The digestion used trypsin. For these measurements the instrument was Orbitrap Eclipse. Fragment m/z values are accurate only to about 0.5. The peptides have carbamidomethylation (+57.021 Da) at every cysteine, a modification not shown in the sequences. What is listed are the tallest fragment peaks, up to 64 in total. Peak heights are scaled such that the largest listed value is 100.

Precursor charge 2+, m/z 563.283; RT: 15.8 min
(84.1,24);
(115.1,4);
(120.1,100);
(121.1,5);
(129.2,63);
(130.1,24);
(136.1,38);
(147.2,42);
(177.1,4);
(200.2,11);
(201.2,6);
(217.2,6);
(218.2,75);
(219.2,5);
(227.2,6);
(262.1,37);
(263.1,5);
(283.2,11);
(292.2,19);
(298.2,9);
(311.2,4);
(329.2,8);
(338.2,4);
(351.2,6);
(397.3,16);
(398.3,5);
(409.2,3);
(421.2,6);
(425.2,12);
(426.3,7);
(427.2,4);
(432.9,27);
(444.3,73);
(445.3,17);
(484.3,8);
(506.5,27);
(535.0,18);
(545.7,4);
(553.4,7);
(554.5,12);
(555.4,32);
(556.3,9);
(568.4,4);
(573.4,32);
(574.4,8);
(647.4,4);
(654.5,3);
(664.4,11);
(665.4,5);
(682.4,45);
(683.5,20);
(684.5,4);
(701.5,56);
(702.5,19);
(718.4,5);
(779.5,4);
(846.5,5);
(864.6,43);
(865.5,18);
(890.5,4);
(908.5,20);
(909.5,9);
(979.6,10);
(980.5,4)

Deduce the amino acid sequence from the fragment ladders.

The uncharged mass of the precursor at m/z 563.283 (2+) is 1124.551 Da.

Starting from water plus a proton (19.018), the y series reads from the C-terminus:
y1 147.2: +128.2 = K/Q
y2 218.2: +71.0 = A
y4 444.3: +226.1 = a gap consistent with E + P, or L/I + L/I
y5 573.4: +129.1 = E
y6 701.5: +128.1 = K/Q
y7 864.6: +163.1 = Y
Interval from the last y ion to the full peptide (MH+): 261.0 = a gap consistent with C(+57.02) + T, or F + N, or M(+15.99) + N

The b-ion series, read from the N-terminus, with a start of 1.007 (one proton):
b? 115.1: +114.1 = a gap consistent with N, or G + G
b? 262.1: +147.0 = F
b? 425.2: +163.1 = Y
b? 553.4: +128.2 = K/Q
b? 682.4: +129.0 = E
b? 779.5: +97.1 = P
b? 908.5: +129.0 = E
b? 979.6: +71.1 = A
Delta (MH+ - H2O - last b): 127.9 = K/Q

Sequence with mass gaps: [114.1]FY(K/Q)EPEA(K/Q).

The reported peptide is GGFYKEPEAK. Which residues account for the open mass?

Gap 114.1 -> GG (114.043)
Whole peptide: calculated 1124.550 Da, measured 1124.551.

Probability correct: 0.99
Peak identities:
* 115.1 = b2
* 120.1 = imm. F
* 129.2 = y1-H2O
* 136.1 = imm. Y
* 147.2 = y1
* 200.2 = y2-H2O
* 218.2 = y2
* 262.1 = b3
* 329.2 = y3-H2O
* 351.2 = y6 2+
* 397.3 = a4
* 425.2 = b4
* 432.9 = y7 2+
* 444.3 = y4
* 445.3 = y4 isotope
* 506.5 = y8 2+
* 535.0 = y9 2+
* 553.4 = b5
* 554.5 = precursor-H2O 2+
* 573.4 = y5
* 574.4 = y5 isotope
* 654.5 = a6
* 664.4 = b6-H2O
* 682.4 = b6
* 701.5 = y6
* 702.5 = y6 isotope
* 779.5 = b7
* 846.5 = y7-H2O
* 864.6 = y7
* 865.5 = y7 isotope
* 890.5 = b8-H2O
* 908.5 = b8
* 909.5 = b8 isotope
* 979.6 = b9
* 980.5 = b9 isotope